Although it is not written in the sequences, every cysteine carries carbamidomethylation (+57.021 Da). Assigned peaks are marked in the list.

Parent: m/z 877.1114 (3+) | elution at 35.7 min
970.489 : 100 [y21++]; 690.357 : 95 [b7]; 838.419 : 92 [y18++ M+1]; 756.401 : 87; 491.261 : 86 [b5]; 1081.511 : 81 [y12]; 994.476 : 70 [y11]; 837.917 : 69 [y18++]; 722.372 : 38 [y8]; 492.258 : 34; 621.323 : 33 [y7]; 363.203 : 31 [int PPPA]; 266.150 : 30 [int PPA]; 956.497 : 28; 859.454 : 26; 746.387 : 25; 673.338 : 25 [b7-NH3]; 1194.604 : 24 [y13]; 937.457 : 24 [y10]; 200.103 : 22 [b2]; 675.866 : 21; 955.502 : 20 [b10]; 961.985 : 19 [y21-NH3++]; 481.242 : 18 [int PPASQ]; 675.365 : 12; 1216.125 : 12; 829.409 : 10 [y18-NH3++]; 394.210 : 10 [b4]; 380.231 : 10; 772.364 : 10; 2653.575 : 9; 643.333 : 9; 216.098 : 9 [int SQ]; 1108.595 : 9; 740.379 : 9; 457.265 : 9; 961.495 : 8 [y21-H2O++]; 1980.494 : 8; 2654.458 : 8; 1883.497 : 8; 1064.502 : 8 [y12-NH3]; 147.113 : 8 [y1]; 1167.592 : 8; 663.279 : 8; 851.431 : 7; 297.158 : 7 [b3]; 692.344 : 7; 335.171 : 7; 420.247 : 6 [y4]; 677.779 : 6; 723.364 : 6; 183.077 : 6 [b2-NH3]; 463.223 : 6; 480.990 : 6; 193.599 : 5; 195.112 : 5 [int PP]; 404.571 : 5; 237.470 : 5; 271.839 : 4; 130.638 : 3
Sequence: AQPPPAQPPAPPASQLSGSQTGGSSSVK
How sure: 0.99
Mods: none
Molecular formula: C112H181N33O40
Explained intensity: 70%
From protein: Cyclin-dependent kinase 5 activator 1 (CDK5R1, Q15078)
Location: 99-126
Neutral mass: 2628.312 Da
Order not shown by the fragments: A1-Q2, A6-Q7, P8-A10, P11-Q15, S19-Q20, G22-S24, S25-V27

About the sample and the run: Source organism: Homo sapiens. Peptide fragmentation: HCD.